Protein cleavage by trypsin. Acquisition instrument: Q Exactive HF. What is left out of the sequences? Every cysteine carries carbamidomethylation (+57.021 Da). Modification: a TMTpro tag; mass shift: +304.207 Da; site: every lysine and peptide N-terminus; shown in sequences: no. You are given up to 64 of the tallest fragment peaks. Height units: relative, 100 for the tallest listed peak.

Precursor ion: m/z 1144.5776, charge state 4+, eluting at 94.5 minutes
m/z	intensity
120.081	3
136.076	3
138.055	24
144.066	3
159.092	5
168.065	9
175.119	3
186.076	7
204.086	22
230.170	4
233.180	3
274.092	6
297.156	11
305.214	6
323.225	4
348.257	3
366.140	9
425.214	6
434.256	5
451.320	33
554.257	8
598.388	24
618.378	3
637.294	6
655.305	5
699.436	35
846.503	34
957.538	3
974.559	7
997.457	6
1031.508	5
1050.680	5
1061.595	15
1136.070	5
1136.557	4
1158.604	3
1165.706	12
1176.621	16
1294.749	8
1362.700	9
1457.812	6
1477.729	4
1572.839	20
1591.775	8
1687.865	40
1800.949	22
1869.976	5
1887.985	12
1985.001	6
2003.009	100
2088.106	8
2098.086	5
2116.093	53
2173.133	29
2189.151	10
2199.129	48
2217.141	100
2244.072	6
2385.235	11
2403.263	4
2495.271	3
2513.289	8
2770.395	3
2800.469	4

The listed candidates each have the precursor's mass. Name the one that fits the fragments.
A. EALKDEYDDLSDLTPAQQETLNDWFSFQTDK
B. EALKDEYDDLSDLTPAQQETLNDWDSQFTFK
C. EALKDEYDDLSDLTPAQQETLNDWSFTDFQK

Option B, EALKDEYDDLSDLTPAQQETLNDWDSQFTFK. Matched b and y ions per candidate: 21 for A, 26 for B and 21 for C.

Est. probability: 0.99
Marked peaks: 120.081 -> F immonium; 136.076 -> Y immonium; 159.092 -> W immonium; 297.156 -> internal PAQ; 305.214 -> cleaved tag; 425.214 -> internal PAQQ; 434.256 -> b1; 451.320 -> y1; 554.257 -> internal PAQQE; 598.388 -> y2; 618.378 -> b3; 655.305 -> internal PAQQET; 699.436 -> y3; 846.503 -> y4; 957.538 -> y5-NH3; 974.559 -> y5; 1050.680 -> b4; 1061.595 -> y6; 1158.604 -> y7-H2O; 1165.706 -> b5; 1176.621 -> y7; 1294.749 -> b6; 1362.700 -> y8; 1457.812 -> b7; 1477.729 -> y9; 1572.839 -> b8; 1591.775 -> y10; 1687.865 -> b9; 1800.949 -> b10; 1869.976 -> b11-H2O; 1887.985 -> b11; 1985.001 -> b12-H2O; 2003.009 -> b12; 2088.106 -> a13; 2098.086 -> b13-H2O; 2116.093 -> b13; 2189.151 -> a14; 2199.129 -> b14-H2O; 2217.141 -> b14; 2244.072 -> y16-H2O; 2385.235 -> b16; 2495.271 -> b17-H2O; 2513.289 -> b17; 2770.395 -> b19